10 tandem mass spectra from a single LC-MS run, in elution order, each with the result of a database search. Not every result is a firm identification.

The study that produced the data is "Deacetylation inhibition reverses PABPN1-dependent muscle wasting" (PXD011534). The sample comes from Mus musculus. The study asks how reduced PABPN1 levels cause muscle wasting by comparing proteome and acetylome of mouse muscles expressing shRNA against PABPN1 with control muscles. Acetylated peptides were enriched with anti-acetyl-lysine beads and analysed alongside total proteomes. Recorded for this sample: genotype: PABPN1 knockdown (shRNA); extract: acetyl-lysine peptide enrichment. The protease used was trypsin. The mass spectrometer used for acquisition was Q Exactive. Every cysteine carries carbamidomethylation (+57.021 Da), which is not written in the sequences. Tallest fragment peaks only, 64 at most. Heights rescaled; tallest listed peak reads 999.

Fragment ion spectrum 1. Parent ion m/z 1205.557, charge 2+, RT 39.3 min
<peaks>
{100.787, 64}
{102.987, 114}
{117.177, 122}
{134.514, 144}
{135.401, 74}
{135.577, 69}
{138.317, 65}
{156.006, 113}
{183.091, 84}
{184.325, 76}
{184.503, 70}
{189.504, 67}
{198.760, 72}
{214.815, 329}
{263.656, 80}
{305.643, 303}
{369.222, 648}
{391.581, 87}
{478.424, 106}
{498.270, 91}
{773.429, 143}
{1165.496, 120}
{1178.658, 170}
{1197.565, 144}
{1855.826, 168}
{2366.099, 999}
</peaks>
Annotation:
y3	369.22
y4	498.27
y6	773.43
Suggested sequence: ATNEVGSDTCACTVK[Acetyl]FKEPPR at M+1 [0.50]; ATN[Deamidated]EVGSDTCACTVK[Acetyl]FKEPPR [0.05]
Either deamidation, or the instrument picked a heavier isotope.

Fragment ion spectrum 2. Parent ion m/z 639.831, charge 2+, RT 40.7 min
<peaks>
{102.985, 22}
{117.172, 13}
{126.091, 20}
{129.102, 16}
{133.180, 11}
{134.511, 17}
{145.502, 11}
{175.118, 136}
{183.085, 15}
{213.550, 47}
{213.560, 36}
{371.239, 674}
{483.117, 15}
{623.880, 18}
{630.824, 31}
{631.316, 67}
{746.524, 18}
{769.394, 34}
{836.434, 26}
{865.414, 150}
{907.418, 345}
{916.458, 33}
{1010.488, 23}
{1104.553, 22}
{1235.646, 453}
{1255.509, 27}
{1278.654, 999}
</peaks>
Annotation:
imm K(ac)-NH3	126.09
y1	175.12
y3	371.24
prec-NH3++	630.82
y7-NH3	769.39
b8	907.42
y8-NH3	916.46
Suggested sequence: SSK[Acetyl]FGSRDPVR at M+1 [0.35]

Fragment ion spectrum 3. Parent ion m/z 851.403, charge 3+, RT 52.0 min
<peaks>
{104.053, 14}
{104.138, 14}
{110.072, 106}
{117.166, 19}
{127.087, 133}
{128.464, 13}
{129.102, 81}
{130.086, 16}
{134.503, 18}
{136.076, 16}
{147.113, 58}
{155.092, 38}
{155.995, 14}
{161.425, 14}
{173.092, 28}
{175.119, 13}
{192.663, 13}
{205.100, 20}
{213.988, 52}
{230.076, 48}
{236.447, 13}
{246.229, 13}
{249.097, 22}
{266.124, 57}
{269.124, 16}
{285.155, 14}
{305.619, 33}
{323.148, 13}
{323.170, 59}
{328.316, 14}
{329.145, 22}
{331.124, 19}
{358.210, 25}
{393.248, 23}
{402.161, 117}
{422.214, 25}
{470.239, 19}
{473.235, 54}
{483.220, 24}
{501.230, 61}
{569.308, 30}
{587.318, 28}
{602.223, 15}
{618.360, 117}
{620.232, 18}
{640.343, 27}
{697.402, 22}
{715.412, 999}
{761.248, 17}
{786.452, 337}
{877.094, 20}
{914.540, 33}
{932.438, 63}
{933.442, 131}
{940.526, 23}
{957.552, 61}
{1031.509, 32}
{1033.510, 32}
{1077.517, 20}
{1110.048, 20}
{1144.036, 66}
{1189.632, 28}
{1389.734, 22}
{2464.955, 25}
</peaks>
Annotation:
imm M	104.05
y1-H2O	129.10
y1-NH3	130.09
y1	147.11
b2	173.09
int(ND)	230.08
b3-H2O	269.12
int(PPQ)	323.17
int(NDV)	329.15
int(TND)	331.12
y6++	358.21
y3	393.25
b4	402.16
int(MK[Acetyl]AP)	470.24
a5	473.24
b5-H2O	483.22
b5	501.23
int(PPQFV)	569.31
y5	618.36
y6	715.41
y7	786.45
Suggested sequence: ATNDVGSDTCVGSVTMK[Acetyl]APPQFVK at M+1 [0.90]
Intensity explained: 61%
Residues the ladder does not order: A1-T2, N3-D4, G6-K17, P20-Q21, F22-V23

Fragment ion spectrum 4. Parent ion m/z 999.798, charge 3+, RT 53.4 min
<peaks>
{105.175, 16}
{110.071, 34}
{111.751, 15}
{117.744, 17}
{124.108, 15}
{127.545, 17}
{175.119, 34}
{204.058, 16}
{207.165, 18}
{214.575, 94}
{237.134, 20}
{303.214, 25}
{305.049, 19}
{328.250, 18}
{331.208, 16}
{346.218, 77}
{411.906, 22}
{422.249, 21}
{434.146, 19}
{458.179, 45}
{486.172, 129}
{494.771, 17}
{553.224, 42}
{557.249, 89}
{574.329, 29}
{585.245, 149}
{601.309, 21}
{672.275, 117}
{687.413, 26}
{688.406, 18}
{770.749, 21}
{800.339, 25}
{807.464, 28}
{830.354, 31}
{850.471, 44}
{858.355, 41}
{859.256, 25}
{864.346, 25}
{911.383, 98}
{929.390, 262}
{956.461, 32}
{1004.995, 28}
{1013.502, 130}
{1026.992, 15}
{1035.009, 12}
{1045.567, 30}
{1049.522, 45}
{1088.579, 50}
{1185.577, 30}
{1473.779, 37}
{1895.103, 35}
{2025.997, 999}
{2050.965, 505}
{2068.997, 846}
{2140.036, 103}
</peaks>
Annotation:
imm H	110.07
y1	175.12
int(HV)	237.13
y2	346.22
a4	458.18
b4	486.17
int(PPEND)	553.22
a5	557.25
y4	574.33
b5	585.25
b6	672.28
y5	687.41
a7	830.35
y6	850.47
b7	858.36
b8-H2O	911.38
b8	929.39
y18++	1035.01
y8	1088.58
y18	2069.00
y19	2140.04
Suggested sequence: TSCHVSWAPPENDGGSQVTHYIVEK[Carbamyl]R [0.35]

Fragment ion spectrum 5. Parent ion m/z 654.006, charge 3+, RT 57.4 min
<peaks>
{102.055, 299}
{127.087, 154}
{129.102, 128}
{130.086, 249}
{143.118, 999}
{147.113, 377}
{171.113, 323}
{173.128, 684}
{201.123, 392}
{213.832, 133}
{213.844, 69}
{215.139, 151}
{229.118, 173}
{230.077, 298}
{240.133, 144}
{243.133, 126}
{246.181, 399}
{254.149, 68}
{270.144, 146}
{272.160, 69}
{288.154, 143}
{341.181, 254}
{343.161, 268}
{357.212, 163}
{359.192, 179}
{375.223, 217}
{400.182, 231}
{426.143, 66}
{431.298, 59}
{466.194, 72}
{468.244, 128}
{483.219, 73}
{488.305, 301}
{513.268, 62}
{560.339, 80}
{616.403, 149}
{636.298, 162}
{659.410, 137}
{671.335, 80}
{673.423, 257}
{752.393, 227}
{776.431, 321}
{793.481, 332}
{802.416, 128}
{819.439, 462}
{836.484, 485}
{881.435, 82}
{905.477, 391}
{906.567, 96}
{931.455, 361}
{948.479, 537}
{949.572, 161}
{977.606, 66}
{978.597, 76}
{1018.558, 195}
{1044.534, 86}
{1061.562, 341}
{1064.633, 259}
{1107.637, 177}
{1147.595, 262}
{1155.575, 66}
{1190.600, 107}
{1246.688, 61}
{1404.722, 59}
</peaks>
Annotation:
imm E	102.06
y1-H2O	129.10
y1-NH3	130.09
a2	143.12
y1	147.11
b2	171.11
int(TV-CO)	173.13
int(TV)	201.12
int(EI-CO)	215.14
int(DL)	229.12
int(ND)	230.08
int(EI)	243.13
y2	246.18
int(LGT-H2O)	254.15
int(LGT)	272.16
int(NDL)	343.16
y3-H2O	357.21
y3	375.22
b4	400.18
y4	488.31
b5	513.27
y5	659.41
b7	671.34
b8-H2O	752.39
y6-NH3	802.42
y6	819.44
b9-H2O	881.44
y7-NH3	931.46
y7	948.48
y8-NH3	1044.53
y8	1061.56
y9	1190.60
Suggested sequence: AVNDLGTVEIECK[Carbamyl]LEVK [0.90]
Intensity explained: 62%
Residues the ladder does not order: A1-V2, N3-D4, G6-T7

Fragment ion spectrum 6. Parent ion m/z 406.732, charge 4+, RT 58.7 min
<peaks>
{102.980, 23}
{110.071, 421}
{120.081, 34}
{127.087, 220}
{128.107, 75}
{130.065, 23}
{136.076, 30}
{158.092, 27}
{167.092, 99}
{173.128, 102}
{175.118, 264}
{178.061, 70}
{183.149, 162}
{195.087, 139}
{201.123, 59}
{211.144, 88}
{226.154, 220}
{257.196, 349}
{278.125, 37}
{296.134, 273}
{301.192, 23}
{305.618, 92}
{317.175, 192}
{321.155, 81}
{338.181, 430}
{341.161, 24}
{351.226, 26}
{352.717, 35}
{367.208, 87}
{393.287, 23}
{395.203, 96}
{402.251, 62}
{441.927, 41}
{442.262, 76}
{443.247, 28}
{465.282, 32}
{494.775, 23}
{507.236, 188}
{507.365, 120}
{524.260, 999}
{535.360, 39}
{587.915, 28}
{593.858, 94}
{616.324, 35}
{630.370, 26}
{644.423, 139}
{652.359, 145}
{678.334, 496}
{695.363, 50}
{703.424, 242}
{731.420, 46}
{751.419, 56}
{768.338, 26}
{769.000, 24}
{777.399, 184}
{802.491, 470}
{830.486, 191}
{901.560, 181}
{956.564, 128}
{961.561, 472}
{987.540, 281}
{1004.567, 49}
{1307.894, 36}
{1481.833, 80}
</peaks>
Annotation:
imm H	110.07
imm Y	136.08
y1-NH3	158.09
a2	173.13
y1	175.12
b2	201.12
int(TGH-H2O)	278.13
int(TGH)	296.13
y2-NH3	321.16
y2	338.18
a4	367.21
b4	395.20
y3-NH3	507.24
y3	524.26
y4	652.36
y5	751.42
y7	961.56
Suggested sequence: VTGHPK[Acetyl]PIVKWYR at M+1 [0.98]
Intensity explained: 42%
Residues the ladder does not order: V1-T2, G3-H4, P5-K6, P7-I8

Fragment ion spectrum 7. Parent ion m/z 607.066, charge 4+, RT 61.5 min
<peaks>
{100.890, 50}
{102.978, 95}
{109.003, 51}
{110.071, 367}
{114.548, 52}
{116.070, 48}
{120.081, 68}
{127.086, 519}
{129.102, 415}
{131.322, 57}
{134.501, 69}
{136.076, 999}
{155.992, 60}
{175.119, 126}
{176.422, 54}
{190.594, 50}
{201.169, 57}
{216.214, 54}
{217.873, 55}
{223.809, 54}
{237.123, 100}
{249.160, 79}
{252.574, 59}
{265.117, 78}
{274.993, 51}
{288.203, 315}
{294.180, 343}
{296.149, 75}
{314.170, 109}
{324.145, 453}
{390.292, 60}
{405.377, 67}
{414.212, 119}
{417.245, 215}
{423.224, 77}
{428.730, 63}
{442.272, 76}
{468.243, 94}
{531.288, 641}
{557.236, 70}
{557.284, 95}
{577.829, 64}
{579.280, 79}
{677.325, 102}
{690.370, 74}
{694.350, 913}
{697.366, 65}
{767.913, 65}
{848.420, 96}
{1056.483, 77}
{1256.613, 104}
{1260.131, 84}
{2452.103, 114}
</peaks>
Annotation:
imm H	110.07
imm Y	136.08
y1	175.12
a2	249.16
y2	288.20
b3	414.21
y3	417.25
int(PLEQ)	468.24
y4	531.29
y5-NH3	677.33
b12-H2O++	690.37
y5	694.35
b6-H2O	697.37
Suggested sequence: IYHTSIKPLEQSYK[Acetyl]YNELR at M+1 [0.80]; IYHTSIK[Acetyl]PLEQSYKYNELR at M+1 [0.10]
The doubt is over which residue is modified.

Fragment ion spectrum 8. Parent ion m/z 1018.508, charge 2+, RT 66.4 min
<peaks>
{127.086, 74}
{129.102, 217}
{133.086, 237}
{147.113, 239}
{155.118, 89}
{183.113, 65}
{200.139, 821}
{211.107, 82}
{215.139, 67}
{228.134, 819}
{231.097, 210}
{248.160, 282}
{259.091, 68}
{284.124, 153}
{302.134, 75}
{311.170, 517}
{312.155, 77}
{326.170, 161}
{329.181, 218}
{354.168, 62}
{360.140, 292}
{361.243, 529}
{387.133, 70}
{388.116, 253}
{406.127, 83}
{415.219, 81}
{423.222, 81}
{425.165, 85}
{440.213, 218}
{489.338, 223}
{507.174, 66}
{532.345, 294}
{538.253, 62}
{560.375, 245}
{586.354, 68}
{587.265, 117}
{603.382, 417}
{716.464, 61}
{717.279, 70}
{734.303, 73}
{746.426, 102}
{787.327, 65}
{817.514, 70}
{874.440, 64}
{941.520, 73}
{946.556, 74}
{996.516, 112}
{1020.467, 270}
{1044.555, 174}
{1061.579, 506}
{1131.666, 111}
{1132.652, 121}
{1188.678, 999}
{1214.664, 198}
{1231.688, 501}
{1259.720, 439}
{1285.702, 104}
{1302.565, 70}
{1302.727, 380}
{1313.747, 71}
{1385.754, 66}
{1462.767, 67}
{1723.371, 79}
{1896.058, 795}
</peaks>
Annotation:
y1-H2O	129.10
y1	147.11
a2	200.14
b2-NH3	211.11
int(LT)	215.14
b2	228.13
int(TE)	231.10
y2	248.16
int(EE)	259.09
b3-H2O	311.17
b3-NH3	312.16
b3	329.18
int(TEE)	360.14
y3	361.24
int(EEM[Oxidation]-H2O)	388.12
int(EEM[Oxidation])	406.13
int(ETIA)	415.22
b4-H2O	440.21
int(TEEM[Oxidation])	507.17
y4	532.35
y5-NH3	586.35
b5	587.27
y5	603.38
y6	716.46
b6-NH3	717.28
b6	734.30
b7-H2O	787.33
y7	817.51
y8	946.56
y9-NH3	1044.56
y9	1061.58
y11-NH3	1214.66
y11	1231.69
y12-NH3	1285.70
y12	1302.73
y13-CH4SO	1385.75
Suggested sequence: NLTEEM[Oxidation]AGLDETIAK[Carbamyl]LTK [0.90]
Intensity explained: 62%
Residues the ladder does not order: N1-L2, G8-L9

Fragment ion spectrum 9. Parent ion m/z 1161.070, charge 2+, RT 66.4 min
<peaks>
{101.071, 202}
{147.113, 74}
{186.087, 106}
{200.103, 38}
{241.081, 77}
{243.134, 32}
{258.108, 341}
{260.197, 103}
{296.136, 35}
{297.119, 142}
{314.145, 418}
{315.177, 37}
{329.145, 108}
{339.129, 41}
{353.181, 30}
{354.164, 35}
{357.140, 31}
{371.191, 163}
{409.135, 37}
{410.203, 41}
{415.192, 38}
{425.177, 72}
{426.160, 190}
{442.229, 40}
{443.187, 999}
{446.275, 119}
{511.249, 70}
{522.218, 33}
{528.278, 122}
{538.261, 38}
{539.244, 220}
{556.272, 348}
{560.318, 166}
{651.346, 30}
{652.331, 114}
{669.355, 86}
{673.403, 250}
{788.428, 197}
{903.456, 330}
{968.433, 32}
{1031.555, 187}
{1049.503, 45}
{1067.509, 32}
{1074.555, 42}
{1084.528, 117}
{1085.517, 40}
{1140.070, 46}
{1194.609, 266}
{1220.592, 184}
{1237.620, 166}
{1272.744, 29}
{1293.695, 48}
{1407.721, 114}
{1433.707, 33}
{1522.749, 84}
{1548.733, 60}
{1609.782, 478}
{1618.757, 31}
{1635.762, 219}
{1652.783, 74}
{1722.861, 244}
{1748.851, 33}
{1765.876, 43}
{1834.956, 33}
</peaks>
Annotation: none made
Suggested sequence: none found

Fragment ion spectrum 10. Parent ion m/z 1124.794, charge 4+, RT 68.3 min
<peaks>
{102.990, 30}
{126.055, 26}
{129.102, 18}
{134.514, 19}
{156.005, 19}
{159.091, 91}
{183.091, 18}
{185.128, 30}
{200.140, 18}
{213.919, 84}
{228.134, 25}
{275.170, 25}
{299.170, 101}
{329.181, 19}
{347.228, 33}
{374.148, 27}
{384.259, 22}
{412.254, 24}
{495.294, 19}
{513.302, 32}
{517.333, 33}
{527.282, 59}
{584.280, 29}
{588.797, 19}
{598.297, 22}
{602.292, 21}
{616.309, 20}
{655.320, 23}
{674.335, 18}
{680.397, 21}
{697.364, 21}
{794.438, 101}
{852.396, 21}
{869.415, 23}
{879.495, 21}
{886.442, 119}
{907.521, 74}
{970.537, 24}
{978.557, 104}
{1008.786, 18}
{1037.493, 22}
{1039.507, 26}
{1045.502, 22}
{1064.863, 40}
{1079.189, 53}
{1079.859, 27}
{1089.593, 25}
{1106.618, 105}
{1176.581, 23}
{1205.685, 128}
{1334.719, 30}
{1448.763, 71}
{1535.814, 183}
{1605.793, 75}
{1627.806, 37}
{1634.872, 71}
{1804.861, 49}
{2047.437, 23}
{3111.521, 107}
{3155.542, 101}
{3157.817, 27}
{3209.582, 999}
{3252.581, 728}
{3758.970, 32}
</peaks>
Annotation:
y1-H2O	129.10
imm W	159.09
b2	185.13
y3	275.17
b3	299.17
a4	384.26
b4	412.25
b5-H2O	495.29
b5	513.30
y10++	588.80
y16+++	602.29
b6-H2O	655.32
b8-NH3	869.42
y8	879.50
b8	886.44
y10	1176.58
y16	1804.86
Suggested sequence: ALNLTCNVWGDPPPEVSWLK[Acetyl]NEKPLTSDDHCSLKFEAGK at M+1 [0.40]; ALNLTCNVWGDPPPEVSWLKNEK[Acetyl]PLTSDDHCSLKFEAGK at M+1 [0.35]; ALNLTCNVWGDPPPEVSWLK[Acetyl]N[Deamidated]EKPLTSDDHCSLKFEAGK [0.15]